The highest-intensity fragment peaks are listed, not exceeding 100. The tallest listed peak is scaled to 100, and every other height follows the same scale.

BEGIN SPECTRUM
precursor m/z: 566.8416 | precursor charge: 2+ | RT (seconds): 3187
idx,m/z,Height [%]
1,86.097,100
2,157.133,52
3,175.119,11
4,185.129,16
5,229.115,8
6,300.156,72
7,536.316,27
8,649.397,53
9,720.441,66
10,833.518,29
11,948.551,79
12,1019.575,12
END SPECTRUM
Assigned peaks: 175.119 y1 | 536.316 y4 | 649.397 y5 | 720.441 y6 | 833.518 y7 | 948.551 y8 | 185.129 b2 | 300.156 b3 | 157.133 a2 | 86.097 imm. L/I
Likeliest peptide: LADLALTFLR [99%]
Chemical formula: C53H89N13O14
Monoisotopic mass: 1131.6652 Da
Mass error: +3.0 ppm
Intensity explained: 96%
Bonds covered: 6 of 9
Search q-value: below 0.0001
Source protein: Uroporphyrinogen decarboxylase (hemE, A0A9R0NV03)
Position in protein: 197-206
Stretches of unproven order: L1-A2, T7-L9

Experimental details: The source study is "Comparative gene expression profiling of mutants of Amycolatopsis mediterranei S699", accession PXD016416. The analysed material came from Amycolatopsis mediterranei S699. Experimental condition: material: cells. Protease: trypsin. Instrument = Q Exactive.